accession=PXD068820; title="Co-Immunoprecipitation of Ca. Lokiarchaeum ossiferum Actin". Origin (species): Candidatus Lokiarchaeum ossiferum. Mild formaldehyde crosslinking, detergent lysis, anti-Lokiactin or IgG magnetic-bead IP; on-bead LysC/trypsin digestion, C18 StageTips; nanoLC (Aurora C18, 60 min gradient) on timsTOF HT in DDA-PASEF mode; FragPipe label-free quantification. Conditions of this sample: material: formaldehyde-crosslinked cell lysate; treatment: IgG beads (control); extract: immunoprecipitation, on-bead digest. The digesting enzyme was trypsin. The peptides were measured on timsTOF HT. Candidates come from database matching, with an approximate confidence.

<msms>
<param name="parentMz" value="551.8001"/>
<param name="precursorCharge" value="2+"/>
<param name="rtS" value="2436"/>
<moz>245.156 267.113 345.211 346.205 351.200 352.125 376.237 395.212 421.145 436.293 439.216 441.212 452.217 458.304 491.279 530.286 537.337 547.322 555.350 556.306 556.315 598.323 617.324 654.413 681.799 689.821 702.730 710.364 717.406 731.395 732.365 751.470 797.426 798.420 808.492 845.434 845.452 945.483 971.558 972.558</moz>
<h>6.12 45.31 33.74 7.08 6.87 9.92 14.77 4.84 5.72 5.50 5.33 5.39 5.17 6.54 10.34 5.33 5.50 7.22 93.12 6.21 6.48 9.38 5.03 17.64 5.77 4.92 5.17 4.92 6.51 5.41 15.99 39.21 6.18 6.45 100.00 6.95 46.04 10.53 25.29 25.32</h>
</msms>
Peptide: MYGPVPLPTK
Confidence: very strong
PTMs: none; Share of listed intensity explained: 64%; Bonds covered: 7 of 9; Observed mass: 1101.586 Da
Fragment annotation: y3 = 345.211, y4 = 458.304, y5 = 555.350, y6 = 654.413, y7 = 751.470, y7++ = 376.237, y8 = 808.492, y9 = 971.558, y5-H2O = 537.337, a2 = 267.113, int(GPVP) = 351.200, y9 isotope = 972.558